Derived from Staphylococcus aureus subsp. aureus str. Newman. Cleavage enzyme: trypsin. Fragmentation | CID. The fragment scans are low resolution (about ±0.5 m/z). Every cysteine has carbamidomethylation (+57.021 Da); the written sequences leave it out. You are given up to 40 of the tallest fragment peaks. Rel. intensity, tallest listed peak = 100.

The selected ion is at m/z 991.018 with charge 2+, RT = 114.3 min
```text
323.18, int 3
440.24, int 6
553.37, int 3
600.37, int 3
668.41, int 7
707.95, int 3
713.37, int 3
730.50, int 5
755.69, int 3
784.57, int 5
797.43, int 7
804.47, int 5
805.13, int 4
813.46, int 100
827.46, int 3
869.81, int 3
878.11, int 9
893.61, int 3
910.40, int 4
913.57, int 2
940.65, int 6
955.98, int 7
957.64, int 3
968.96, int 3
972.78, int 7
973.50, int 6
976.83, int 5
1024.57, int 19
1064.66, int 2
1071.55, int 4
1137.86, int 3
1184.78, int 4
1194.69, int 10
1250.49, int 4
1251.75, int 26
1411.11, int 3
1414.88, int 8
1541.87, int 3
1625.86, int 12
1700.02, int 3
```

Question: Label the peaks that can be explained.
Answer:
- 440.24: y4
- 553.37: y5 +I
- 668.41: y6 +D
- 797.43: y7 +E
- 910.40: y8 +L
- 1024.57: y9 +N
- 1194.69: y11 +GI
- 1251.75: y12 +G
- 1414.88: y13 +Y
- 707.95: y13^2
- 1625.86: y15 +PN
- 813.46: y15^2
- 878.11: y16^2 +E
- 730.50: b6
- 957.64: b9 +GGI
- 1071.55: b10 +N
- 1184.78: b11 +L
- 1541.87: b14 +EDI
- 1700.02: b16 +SA
- 893.61: y8-NH3
- 804.47: y15-H2O^2
- 713.37: b6-NH3
- 827.46: b8-NH3
- 940.65: b9-NH3

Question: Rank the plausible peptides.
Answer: LLEPNYGGINLEDISAPR[+10.0083]
Match probability: 99%

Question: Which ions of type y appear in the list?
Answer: y4, y5, y6, y7, y8, y9, y11, y12, y13, y15 and y16.